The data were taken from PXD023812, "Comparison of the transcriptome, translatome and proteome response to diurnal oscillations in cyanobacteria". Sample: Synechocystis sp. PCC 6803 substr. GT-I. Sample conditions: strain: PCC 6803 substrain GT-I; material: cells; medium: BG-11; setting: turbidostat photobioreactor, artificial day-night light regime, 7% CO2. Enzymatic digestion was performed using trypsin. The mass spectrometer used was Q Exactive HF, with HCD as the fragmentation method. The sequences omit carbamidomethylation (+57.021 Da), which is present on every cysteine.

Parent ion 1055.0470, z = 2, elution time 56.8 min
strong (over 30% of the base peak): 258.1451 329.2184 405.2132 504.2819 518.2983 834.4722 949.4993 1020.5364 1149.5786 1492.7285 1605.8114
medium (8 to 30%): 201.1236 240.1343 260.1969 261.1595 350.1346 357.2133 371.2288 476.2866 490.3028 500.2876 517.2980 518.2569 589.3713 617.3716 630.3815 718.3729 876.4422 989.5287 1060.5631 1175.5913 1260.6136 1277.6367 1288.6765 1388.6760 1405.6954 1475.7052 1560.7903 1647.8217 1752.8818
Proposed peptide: VTGVFISQQEAN[+0.9840]GFLQELK, 0.99
Formula: C95H149N23O31 | Theoretical neutral mass: 2108.0790 Da | Error: +0.2 ppm | Organism: Synechocystis sp. | Order taken from the database: V1-T2, G13-F14, Q16-E17, L18-K19
Ions assigned: y2 260.1969 | y4 517.2980 | y5 630.3815 | y7 834.4722 | y8 949.4993 | y9 1020.5364 | y10 1149.5786 | y11 1277.6367 | y12 1405.6954 | y13 1492.7285 | y14 1605.8114 | y15 1752.8818 | b2 201.1236 | b3 258.1451 | b4 357.2133 | b5 504.2819 | b6 617.3716 | y3-H2O 371.2288 | y11-NH3 1260.6136 | y12-NH3 1388.6760 | y13-NH3 1475.7052 | b3-H2O 240.1343 | a4 329.2184 | a5 476.2866 | a6 589.3713 | internal-FI 261.1595 | internal-TGVF 405.2132